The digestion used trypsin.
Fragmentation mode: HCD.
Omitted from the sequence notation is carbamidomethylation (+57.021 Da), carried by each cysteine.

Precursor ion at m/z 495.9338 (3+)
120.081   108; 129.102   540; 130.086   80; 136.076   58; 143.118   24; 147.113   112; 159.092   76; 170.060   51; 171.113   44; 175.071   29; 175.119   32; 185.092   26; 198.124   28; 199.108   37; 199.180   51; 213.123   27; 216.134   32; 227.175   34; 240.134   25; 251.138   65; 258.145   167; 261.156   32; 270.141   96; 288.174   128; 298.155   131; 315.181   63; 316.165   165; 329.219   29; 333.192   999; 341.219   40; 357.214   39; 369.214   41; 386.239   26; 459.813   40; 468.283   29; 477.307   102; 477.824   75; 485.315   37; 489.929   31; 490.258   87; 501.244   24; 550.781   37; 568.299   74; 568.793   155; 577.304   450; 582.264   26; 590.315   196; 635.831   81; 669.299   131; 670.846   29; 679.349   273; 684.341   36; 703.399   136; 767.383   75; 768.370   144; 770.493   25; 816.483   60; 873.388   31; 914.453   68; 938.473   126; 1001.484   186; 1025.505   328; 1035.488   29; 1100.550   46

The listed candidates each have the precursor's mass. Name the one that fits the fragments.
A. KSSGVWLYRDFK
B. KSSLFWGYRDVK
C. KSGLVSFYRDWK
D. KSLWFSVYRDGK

The answer is C. b and y ions with a match: 4 for A, 4 for B, 13 for C and 5 for D.

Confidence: almost certain
Ion assignments:
imm F 120.081
y1-H2O 129.102
y1-NH3 130.086
imm Y 136.076
int(GL-CO) 143.118
y1 147.113
imm W 159.092
int(GL) 171.113
b2-H2O 198.124
b2-NH3 199.108
b2 216.134
int(SGL-H2O) 240.134
int(SGL) 258.145
y2-H2O 315.181
y2-NH3 316.165
y2 333.192
int(SGLV) 357.214
b4-NH3 369.214
b4 386.239
b5-NH3 468.283
parent-H2O³⁺ 489.929
parent-NH3³⁺ 490.258
y7²⁺ 501.244
y8²⁺ 550.781
b10-H2O²⁺ 568.299
b10-NH3²⁺ 568.793
b10²⁺ 577.304
int(FYRD) 582.264
y10²⁺ 635.831
y11²⁺ 679.349
y5 767.383
y6 914.453
y7 1001.484
y8 1100.550